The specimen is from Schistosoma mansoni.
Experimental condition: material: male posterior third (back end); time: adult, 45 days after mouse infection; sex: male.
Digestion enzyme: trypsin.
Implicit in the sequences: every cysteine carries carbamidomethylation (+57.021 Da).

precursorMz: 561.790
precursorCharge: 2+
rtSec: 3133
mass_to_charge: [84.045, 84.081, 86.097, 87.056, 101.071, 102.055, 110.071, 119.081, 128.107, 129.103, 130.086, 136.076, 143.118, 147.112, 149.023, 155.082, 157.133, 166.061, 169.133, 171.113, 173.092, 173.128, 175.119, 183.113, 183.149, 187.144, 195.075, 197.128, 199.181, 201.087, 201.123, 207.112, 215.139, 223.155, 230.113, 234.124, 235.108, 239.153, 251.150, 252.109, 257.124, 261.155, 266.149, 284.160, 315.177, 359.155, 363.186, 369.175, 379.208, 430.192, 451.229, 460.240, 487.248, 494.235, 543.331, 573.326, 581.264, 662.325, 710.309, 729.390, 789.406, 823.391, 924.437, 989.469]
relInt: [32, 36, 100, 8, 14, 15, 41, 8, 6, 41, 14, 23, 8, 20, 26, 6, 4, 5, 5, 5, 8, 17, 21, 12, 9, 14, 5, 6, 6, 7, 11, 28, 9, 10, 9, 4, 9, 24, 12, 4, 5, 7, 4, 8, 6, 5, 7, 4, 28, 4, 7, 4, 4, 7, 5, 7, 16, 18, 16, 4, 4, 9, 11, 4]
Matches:
1. SFVSEPISEK [0.98]
Calculated mass: 1121.5605 Da
Intensity explained: 37%
Bond coverage: 5 of 9
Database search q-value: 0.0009
Source protein: Barrier-to-autointegration factor-like protein (G4V9G9)
Organism: Schistosoma mansoni
Assigned peaks: {"y1": 147.11, "y3": 363.19, "y5": 573.33, "y7": 789.41, "b2": 235.11, "y1-H2O": 129.10, "y1-NH3": 130.09, "a2": 207.11, "imm E-H2O": 84.05, "imm K-NH3": 84.08, "imm L/I": 86.10, "imm E": 102.06}